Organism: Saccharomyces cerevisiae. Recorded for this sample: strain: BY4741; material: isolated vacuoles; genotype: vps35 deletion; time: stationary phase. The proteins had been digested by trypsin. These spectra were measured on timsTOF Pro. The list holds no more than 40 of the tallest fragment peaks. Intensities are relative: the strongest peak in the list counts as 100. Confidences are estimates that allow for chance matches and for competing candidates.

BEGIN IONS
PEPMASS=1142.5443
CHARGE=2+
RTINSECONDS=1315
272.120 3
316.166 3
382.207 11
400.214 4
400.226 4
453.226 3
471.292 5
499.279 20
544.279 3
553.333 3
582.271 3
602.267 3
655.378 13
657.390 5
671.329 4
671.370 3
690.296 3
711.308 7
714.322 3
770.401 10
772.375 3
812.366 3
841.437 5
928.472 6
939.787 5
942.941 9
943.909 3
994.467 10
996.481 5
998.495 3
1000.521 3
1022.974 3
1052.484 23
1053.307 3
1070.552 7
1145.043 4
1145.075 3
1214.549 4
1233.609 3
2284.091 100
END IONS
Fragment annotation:
mz,ion
453.23,y3 +MFR
582.27,y4 +E
711.31,y5 +E
994.47,y8 +PSV
1214.55,y10 +YG
942.94,y18^2+
400.21,b4
499.28,b5 +V
655.38,b7 +GV
770.40,b8 +D
841.44,b9 +A
928.47,b10 +S
1070.55,b12 +AA
1233.61,b13 +Y
382.21,b4-H2O
471.29,a5
2284.09,precursor
Candidate sequences:
1. NLTAVGVDASAAYGPSVEEMFR, probability 99%
Elemental formula: C99H154N26O34S
Calculated monoisotopic mass: 2283.0841 Da
Precursor error: -4.4 ppm
Intensity explained: 69%
Bond coverage: 12 of 21
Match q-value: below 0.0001
Protein match: ATP-dependent permease PDR12 (PDR12, Q02785)